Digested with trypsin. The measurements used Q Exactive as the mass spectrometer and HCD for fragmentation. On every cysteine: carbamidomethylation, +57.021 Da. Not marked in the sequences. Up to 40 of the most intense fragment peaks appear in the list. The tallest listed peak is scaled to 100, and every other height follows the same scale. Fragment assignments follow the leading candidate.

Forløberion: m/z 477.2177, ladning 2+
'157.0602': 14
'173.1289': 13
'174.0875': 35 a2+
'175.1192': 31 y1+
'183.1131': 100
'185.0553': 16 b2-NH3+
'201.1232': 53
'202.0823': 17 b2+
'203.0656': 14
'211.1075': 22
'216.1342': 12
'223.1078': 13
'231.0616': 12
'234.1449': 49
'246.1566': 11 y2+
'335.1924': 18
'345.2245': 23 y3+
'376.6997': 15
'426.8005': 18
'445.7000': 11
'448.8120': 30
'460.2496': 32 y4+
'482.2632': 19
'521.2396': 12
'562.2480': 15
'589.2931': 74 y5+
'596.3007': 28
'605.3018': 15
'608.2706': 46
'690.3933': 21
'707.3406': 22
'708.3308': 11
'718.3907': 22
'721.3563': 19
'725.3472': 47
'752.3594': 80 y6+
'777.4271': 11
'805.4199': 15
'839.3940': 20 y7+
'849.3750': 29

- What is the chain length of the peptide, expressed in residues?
  It has 8 residues.

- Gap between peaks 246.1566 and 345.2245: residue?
  Subtraction gives 99.0679, which matches the residue mass of valine (V) (99.0684).

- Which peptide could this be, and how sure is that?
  {"NSYEDVAR": 0.99}

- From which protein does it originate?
  3-dehydroquinate dehydratase (aroD, O66440), residues 148 to 155.